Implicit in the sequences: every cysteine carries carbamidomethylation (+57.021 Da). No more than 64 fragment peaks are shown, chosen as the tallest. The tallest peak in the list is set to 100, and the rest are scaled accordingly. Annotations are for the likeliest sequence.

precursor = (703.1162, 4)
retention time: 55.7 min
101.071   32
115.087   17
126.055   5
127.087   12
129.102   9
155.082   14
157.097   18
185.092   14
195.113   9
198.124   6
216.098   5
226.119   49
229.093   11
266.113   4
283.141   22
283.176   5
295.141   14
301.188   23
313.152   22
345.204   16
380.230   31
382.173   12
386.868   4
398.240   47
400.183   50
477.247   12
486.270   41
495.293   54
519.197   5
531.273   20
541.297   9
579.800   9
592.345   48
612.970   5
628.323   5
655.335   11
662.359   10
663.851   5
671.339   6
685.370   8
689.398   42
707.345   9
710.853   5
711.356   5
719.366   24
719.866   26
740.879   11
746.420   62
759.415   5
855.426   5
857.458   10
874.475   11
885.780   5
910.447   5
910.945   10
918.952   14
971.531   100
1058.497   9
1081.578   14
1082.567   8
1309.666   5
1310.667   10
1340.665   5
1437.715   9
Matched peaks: 301.188 [y3 +PGK], 398.240 [y4 +P], 495.293 [y5 +P], 592.345 [y6 +P], 689.398 [y7 +P], 345.204 [y7^2], 746.420 [y8 +G], 874.475 [y9 +Q], 971.531 [y10 +P], 486.270 [y10^2], 129.102 [y1-18], 283.176 [y3-18], 380.230 [y4-18], 857.458 [y9-17], 1082.567 [y11-17], 127.087 [internal-PG-28], 155.082 [internal-PG], 157.097 [internal-SP-28], 185.092 [internal-SP], 195.113 [internal-PP], 198.124 [internal-PQ-28], 226.119 [internal-PQ], 229.093 [internal-GGN], 283.141 [internal-PQG], 477.247 [internal-PQGPP], 101.071 [immonium Q]
Proposed peptide: SARSPPGKPQGPPPQGGNQPQGPPPPPGK (fairly high)
Modifications: none | Elemental formula: C123H193N39O37 | Calculated mass: 2808.4420 Da | Precursor error: -2.2 ppm | Matched intensity: 64% | Bond coverage: 8 of 28 | Protein: Basic salivary proline-rich protein 2 (PRB2, P02812) | Position in protein: 234-262 | Stretches of unproven order: S1-Q19, P27-K29

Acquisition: The sample originates from Homo sapiens. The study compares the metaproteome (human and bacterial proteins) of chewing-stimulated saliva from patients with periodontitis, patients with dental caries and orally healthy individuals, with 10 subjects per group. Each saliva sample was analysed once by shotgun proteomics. Experimental condition: material: stimulated saliva; extract: LysC and trypsin digest; method: nano-LC C18 reversed phase, Q Exactive HF, top12 DDA HCD. Fragmented by HCD.